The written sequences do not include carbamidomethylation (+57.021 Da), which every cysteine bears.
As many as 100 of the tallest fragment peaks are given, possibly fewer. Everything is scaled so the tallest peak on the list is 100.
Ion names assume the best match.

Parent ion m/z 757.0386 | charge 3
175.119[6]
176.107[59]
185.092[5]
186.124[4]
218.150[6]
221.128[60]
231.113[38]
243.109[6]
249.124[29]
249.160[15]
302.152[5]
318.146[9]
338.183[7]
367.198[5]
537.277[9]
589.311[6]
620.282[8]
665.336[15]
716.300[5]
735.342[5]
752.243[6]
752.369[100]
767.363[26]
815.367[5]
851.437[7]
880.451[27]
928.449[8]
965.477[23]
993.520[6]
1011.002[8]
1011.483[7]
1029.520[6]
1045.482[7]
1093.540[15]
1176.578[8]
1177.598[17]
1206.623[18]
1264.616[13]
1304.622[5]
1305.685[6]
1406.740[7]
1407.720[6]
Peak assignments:
y6	752.369
a2	221.128
b2-H2O	231.113
b2	249.124
y15-H2O^2	880.451
y8	965.477
y10	1206.623
y5	665.336
y9	1093.540
y4	537.277
b11	1176.578
y18^2	1011.002
y2	338.183
y7	851.437
y12	1406.740
b10-H2O	1045.482
y11	1305.685
internal-QN	243.109
y1	175.119
b12	1304.622
y6-NH3	735.342
b3-H2O	302.152
Sequences that fit:
1) FTAGDFSHTVIQNVSQAQYR - 99%
Modifications: none; Molecular formula: C100H149N29O32; Monoisotopic mass: 2268.0923 Da; Bond coverage: 12 of 19; From protein: V-type proton ATPase subunit D (vha-14, P34462); Observed mass: 2268.094 Da

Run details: The sample was sourced from Caenorhabditis elegans. Sample details: material: whole animals, neuronal proteins labelled by TurboID; genotype: pan-neuronal pkc-1(A160E) gain of function; pan-neuronal TurboID; time: young adult; extract: streptavidin-enriched proteins, total peptides. The enzyme used for digestion was trypsin. Mass spectrometer Q Exactive HF, fragmentation HCD.